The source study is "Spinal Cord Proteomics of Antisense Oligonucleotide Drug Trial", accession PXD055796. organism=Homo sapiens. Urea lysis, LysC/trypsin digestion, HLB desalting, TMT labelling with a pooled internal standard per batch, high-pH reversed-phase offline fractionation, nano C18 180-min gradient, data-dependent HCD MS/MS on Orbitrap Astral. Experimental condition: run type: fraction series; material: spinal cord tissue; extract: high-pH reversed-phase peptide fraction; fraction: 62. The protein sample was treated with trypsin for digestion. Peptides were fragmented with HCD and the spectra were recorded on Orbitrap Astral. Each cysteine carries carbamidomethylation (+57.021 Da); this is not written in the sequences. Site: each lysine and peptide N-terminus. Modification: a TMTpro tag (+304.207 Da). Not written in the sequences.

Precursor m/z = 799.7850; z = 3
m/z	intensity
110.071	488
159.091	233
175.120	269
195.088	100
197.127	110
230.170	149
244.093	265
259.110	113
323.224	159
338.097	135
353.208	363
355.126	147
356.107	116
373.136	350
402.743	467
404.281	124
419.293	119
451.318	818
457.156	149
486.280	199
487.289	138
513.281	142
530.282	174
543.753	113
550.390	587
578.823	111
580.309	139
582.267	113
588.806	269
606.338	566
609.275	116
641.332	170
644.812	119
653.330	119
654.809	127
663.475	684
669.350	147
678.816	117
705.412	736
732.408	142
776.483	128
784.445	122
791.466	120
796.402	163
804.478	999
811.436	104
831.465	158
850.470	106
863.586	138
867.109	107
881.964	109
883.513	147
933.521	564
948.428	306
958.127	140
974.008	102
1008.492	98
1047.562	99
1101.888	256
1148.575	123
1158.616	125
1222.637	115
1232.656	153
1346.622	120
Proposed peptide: SVDVVENEEASASIIVK
Conf.: 99%
Precursor error: +1.5 ppm | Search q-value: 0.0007 | Source protein: Dihydropteridine reductase (QDPR, P09417) | Location: 39-55 | Observed mass: 2396.333 Da | Residues whose order the peaks leave open: S1-D3, E8-A12, S13-I14
Annotated peaks:
- 355.126: int ENE-H2O
- 373.136: int ENE
- 451.318: y1
- 550.390: y2
- 606.338: b3
- 663.475: y3
- 705.412: b4
- 776.483: a5
- 804.478: b5
- 863.586: y5
- 933.521: b6
- 1047.562: b7